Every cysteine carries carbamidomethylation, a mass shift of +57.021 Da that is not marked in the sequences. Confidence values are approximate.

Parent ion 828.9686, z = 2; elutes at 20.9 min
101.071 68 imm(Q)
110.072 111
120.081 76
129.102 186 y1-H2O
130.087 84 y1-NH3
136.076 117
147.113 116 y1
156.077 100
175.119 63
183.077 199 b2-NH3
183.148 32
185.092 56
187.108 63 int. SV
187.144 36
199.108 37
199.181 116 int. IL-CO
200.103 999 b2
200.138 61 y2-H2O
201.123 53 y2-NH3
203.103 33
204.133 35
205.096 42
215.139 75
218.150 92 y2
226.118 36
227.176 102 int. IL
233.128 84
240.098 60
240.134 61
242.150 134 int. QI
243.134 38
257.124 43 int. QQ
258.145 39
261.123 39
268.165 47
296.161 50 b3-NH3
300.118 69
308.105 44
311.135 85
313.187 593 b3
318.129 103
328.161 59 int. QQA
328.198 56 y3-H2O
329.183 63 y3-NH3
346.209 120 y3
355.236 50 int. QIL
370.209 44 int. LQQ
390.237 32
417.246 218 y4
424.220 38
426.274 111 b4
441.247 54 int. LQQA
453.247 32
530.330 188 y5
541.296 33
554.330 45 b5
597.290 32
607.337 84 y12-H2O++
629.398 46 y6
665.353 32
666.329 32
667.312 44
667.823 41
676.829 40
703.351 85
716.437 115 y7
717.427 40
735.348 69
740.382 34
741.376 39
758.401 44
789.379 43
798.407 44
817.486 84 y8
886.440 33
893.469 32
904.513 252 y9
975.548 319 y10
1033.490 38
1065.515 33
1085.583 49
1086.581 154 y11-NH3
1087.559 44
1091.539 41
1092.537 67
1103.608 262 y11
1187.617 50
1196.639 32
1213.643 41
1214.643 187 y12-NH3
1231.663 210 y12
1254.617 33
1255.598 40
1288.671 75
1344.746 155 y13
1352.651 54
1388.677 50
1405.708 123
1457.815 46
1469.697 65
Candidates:
1. AQILQQASTSVLAQAK (confidence 0.99)
PTMs: none; Molecular formula: C71H125N21O24; Precursor error: +1.2 ppm; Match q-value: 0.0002; From protein: Flagellin B (flaB, P0C6C4); Order not fixed by the main ion series: A1-Q2

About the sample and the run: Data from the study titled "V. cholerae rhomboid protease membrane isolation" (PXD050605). Organism(s): Vibrio cholerae O1 biovar El Tor str. N16961. Experimental condition: strain: N16961; material: membrane fraction; fraction: gel band 10. For digestion, trypsin was used. Mass spectrometer: Orbitrap Fusion Lumos.